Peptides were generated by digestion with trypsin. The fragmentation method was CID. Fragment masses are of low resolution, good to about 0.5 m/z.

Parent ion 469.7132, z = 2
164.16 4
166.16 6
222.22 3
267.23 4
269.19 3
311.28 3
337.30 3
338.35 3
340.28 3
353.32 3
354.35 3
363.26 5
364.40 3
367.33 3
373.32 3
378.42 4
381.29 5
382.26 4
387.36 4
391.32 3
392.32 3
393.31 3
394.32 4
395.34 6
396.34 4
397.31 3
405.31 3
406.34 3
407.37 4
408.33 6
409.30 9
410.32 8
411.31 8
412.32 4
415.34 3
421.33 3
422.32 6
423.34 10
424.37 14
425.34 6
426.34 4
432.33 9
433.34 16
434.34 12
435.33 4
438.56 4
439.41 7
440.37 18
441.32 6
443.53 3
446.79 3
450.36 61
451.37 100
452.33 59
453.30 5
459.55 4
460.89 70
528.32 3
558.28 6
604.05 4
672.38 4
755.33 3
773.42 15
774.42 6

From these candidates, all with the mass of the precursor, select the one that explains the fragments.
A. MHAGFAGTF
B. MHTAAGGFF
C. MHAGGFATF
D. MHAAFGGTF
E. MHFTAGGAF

Answer: D (MHAAFGGTF). b and y ion matches: 9 for A, 5 for B, 9 for C, 11 for D and 5 for E.

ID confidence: 99%
Assignments: 166.16 y1, 267.23 y2, 269.19 b2, 340.28 b3, 363.26 y4-H2O, 381.29 y4, 393.31 b4-H2O, 411.31 b4, 460.89 precursor-H2O++, 528.32 y5, 558.28 b5, 672.38 b7, 755.33 b8-H2O, 773.42 b8, 774.42 b8 M+1